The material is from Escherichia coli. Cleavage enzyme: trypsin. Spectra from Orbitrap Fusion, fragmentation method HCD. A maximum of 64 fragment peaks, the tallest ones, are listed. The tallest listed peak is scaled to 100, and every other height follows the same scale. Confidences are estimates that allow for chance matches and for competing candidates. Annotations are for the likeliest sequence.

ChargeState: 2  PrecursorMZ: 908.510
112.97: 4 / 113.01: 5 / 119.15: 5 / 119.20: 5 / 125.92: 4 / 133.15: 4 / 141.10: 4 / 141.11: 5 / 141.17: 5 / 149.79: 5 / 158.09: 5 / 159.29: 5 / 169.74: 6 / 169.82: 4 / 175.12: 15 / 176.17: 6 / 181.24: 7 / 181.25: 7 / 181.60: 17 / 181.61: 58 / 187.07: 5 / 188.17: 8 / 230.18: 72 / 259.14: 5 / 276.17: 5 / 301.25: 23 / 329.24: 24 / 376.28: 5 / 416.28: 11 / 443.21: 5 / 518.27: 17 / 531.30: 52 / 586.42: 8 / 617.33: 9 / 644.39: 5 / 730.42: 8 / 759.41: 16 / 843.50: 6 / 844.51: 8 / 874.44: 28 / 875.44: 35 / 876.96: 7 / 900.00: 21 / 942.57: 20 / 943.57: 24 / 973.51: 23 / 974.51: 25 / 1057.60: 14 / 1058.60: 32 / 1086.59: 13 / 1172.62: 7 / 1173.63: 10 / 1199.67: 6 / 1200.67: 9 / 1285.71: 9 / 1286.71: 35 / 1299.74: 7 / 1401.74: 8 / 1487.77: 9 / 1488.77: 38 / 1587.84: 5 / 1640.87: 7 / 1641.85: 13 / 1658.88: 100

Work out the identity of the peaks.
y1-NH3 158.09, y1 175.12, y2-NH3 259.14, y2 276.17, a1 301.25, b1 329.24, b2 416.28, IDDV internal 443.21, y5 518.27, b3 531.30, y6 617.33, b4 644.39, y7 730.42, b5 759.41, y8 843.50, b6 874.44, precursor-NH3(2+) 900.00, y9 942.57, b7 973.51, b7+i 974.51, y10 1057.60, b8 1086.59, y11 1172.62, y11+i 1173.63, b9 1199.67, y12 1285.71, y14 1487.77

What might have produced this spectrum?
[TMT6plex]-VSDIDDVILVGGQTR
Reliability: almost certain, 99%
Runners-up: n/a

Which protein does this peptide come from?
Chaperone protein DnaK (dnaK, P0A6Z0), residues 331 to 345.

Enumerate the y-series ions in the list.
y1, y2, y5, y6, y7, y8, y9, y10, y11, y12 and y14.